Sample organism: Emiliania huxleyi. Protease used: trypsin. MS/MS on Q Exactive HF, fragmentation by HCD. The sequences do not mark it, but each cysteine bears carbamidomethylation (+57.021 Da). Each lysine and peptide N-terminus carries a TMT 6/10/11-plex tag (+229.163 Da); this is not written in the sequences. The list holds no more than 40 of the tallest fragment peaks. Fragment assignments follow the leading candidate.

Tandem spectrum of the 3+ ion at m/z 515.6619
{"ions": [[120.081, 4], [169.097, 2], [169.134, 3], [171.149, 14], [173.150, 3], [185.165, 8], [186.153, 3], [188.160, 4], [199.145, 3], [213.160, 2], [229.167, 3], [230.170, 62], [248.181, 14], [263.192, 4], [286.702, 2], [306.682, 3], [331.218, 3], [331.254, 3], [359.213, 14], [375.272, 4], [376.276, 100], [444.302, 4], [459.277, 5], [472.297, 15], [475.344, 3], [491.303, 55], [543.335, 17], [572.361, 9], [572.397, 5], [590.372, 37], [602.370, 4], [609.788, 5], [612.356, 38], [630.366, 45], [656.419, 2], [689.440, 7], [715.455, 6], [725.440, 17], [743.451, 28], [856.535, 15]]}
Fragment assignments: 376.276 is y1 +K, 491.303 is y2 +D, 590.372 is y3 +V, 689.440 is y4 +V, 359.213 is b1 +E, 472.297 is b2 +I, 543.335 is b3 +A, 630.366 is b4 +S, 743.451 is b5 +L, 856.535 is b6 +L, 572.361 is y3-H2O, 612.356 is b4-H2O, 725.440 is b5-H2O, 331.218 is a1, 444.302 is a2, 602.370 is a4, 715.455 is a5, 171.149 is VV-CO internal, 185.165 is LV-CO internal, 199.145 is VV internal, 213.160 is LV internal, 230.170 is whole tag
Proposed sequence: EIASLLVVDK (confidence 99%)
Modified residues: only the fixed ones; Chemical formula: C65[13C]8H127N13[15N]2O20; Calculated monoisotopic mass: 1543.9591 Da; Mass error: +3.1 ppm; Matched intensity: 87%; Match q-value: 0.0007; Measured neutral mass: 1543.964 Da; Order taken from the database: none